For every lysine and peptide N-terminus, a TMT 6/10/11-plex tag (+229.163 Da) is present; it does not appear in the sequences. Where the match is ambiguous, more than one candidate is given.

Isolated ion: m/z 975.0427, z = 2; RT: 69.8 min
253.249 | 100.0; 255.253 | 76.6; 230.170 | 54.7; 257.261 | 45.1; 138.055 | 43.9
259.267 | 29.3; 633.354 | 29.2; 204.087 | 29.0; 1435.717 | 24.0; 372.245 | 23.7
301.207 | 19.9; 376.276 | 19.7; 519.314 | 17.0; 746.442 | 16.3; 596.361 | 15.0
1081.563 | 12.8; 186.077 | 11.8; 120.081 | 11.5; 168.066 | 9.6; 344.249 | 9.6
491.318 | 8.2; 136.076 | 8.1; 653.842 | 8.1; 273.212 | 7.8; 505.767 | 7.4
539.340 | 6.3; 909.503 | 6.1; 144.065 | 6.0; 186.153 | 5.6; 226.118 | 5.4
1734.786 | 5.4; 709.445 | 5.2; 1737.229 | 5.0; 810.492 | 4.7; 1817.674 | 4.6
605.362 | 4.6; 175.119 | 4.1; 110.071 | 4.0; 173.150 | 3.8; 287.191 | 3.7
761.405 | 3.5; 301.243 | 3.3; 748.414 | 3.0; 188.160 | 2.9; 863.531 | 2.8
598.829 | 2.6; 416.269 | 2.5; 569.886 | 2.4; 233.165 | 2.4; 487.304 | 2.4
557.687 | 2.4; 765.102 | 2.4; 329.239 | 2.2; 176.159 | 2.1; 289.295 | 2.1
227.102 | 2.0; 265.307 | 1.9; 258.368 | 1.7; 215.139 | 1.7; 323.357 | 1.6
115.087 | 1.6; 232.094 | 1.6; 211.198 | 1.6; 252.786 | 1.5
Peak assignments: 376.28 (y1); 539.34 (y2); 596.36 (y3); 709.45 (y4); 810.49 (y5); 301.21 (b1); 372.25 (b2); 519.31 (b3); 633.35 (b4); 746.44 (b5); 909.50 (b6); 273.21 (a1); 344.25 (a2); 491.32 (a3); 605.36 (a4); 120.08 (imm(F)); 136.08 (imm(Y)); 230.17 (intact tag)
Suggested sequence: AAFNLYTETLGYK
Match confidence: secure, 99%
Formula: C86[13C]8H143N17[15N]2O25
Monoisotopic mass: 1948.0712 Da
Mass error: -0.2 ppm
Matched intensity: 35%
Cleavages seen: 11 of 12
Protein: N-alpha-acetyltransferase 10 (KIW84_055886, A0A9D4WXV9)
Protein positions: 117-129
Taxon: Pisum sativum
Measured neutral mass: 1948.071 Da

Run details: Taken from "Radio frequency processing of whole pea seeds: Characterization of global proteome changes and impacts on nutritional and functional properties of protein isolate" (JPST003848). The sample was prepared from Lathyrus oleraceus subsp. oleraceus. Sample details: material: seed protein isolate. The digesting enzyme was trypsin. These spectra were measured on Q Exactive.